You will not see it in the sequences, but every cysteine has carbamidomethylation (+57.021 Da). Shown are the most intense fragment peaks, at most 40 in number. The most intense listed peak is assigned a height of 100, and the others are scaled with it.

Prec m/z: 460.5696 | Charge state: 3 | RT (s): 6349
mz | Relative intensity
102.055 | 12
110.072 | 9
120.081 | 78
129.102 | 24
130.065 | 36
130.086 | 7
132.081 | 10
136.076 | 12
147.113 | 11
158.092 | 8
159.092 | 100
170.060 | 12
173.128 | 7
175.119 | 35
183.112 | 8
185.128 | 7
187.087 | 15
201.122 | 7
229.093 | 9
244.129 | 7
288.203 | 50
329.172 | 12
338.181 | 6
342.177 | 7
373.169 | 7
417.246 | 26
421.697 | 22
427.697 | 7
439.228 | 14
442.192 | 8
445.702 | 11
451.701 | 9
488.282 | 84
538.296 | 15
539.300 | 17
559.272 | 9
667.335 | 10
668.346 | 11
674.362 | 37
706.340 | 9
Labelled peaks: [(159.09, "Imm-W"), (488.28, "y4"), (120.08, "Imm-F"), (288.20, "y2"), (674.36, "y5"), (175.12, "y1"), (417.25, "y3"), (187.09, "b3++"), (102.06, "Imm-E"), (329.17, "y5-NH3++"), (706.34, "b6"), (559.27, "b5"), (158.09, "y1-NH3"), (244.13, "b2"), (373.17, "b3")]
Peptide: DKEVSFWAELR
Conf.: 0.98
Modified residues: none
Elemental formula: C63H94N16O19
Error: -0.8 ppm
Backbone bonds with an ion: 8 of 10
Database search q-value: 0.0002
Protein: Carboxylesterase 1D (Ces1d, Q8VCT4)
Position in protein: 539-549
Precursor neutral mass: 1378.687 Da

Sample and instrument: The sample originates from Mus musculus. Label-free quantitative proteomics of integral membrane fractions from brain and other organs of adult wild-type mice, used to compare the abundance of calcium transport systems (PMCA, NCX, SERCA) across tissues. There is one run per tissue. Experimental condition: genotype: wild type; material: kidney; extract: integral membrane fraction (carbonate-extracted); time: adult. Digestion of the proteins employed trypsin.